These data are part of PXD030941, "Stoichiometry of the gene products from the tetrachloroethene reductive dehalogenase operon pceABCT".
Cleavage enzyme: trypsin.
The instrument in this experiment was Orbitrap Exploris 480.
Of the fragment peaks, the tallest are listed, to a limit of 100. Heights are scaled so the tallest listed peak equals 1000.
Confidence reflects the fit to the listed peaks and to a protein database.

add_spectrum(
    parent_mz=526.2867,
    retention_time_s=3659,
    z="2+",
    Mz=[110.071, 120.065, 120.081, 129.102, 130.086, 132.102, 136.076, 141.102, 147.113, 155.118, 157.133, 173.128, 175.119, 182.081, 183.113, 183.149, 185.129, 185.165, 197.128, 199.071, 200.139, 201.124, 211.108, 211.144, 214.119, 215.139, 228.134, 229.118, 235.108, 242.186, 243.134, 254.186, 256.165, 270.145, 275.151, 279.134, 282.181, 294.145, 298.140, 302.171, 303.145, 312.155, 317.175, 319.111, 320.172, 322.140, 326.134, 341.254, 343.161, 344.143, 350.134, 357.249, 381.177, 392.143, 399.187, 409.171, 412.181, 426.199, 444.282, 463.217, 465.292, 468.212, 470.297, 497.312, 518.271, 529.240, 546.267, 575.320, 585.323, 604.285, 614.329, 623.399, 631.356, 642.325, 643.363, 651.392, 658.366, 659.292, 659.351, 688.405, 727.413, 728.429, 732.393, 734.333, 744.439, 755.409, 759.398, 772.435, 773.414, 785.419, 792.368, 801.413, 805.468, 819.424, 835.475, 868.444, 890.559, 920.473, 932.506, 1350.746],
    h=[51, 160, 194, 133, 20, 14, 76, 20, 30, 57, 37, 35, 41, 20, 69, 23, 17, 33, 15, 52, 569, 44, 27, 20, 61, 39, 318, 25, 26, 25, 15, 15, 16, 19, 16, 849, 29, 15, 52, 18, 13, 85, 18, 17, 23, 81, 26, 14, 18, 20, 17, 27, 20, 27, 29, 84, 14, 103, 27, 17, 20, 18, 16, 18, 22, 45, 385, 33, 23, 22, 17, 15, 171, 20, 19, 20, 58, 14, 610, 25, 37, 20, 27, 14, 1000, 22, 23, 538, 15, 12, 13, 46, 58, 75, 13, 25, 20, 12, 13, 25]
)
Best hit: LKVEDFSLT - highly likely, 90%
Elemental formula: C48H78N10O16; Theoretical neutral mass: 1050.5597 Da; Bonds covered: 7 of 8; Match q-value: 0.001; Observed mass: 1050.559 Da
Fragment assignments: y1 (120.065), b2 (242.186), b3 (341.254), b4 (470.297), b5 (585.323), b6 (732.393), b7 (819.424), b8 (932.506), y2-H2O (215.139), y3-H2O (302.171), y8-H2O (920.473), b7-H2O (801.413), imm F (120.081)